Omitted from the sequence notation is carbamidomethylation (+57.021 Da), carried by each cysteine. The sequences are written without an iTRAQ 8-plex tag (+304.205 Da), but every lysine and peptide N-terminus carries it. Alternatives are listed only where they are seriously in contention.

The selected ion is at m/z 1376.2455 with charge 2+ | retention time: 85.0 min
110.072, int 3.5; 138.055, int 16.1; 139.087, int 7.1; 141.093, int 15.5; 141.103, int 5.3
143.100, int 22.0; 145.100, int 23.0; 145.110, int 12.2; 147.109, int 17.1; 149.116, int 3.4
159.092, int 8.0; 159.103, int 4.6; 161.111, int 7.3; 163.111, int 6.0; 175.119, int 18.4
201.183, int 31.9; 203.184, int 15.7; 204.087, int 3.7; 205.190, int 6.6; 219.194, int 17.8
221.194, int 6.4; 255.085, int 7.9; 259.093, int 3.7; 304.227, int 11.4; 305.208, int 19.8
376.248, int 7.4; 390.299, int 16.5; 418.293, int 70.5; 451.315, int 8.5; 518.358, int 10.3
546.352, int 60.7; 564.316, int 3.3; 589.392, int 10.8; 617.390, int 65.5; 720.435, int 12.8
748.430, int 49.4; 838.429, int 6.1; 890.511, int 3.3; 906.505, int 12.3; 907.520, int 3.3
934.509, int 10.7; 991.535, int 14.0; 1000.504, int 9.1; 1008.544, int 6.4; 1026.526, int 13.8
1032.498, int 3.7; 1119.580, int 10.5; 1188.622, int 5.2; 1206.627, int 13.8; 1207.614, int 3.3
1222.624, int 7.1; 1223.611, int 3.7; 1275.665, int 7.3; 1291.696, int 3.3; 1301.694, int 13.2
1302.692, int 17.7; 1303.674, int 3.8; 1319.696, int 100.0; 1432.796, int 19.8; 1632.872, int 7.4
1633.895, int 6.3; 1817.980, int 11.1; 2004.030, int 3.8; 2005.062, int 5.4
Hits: {"LQAMWGQSLLPPVSTSFTTGGLR": "99%"}
PTMs: only the fixed ones
Molecular formula: C117[13C]7H199N32[15N]O35S
Mass error: +1.2 ppm
Intensity explained: 62%
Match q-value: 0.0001
Neutral mass: 2750.476 Da
Order not fixed by the main ion series: P12-V13, S14-T15, S16-L22
Peak identities: 1319.696 b_9, 418.293 b_1, 617.390 b_3, 546.352 b_2, 748.430 b_4, 1432.796 b_10, 175.119 y_1, 1302.692 b_9-NH3, 390.299 a_1, 991.535 b_6, 1026.526 y_10, 1206.627 b_8, 1301.694 b_9-H2O, 720.435 a_4, 1817.980 y_18, 589.392 a_3, 934.509 b_5, 1119.580 b_7, 518.358 a_2, 159.092 W immonium, 1632.872 y_16, 1222.624 y_12, 838.429 y_8, 1188.622 b_8-H2O, 2004.030 y_19

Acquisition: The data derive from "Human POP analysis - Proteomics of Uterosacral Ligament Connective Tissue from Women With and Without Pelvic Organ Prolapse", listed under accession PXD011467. Sample origin: Homo sapiens. The enzyme used for digestion was trypsin. Data were collected on Q Exactive.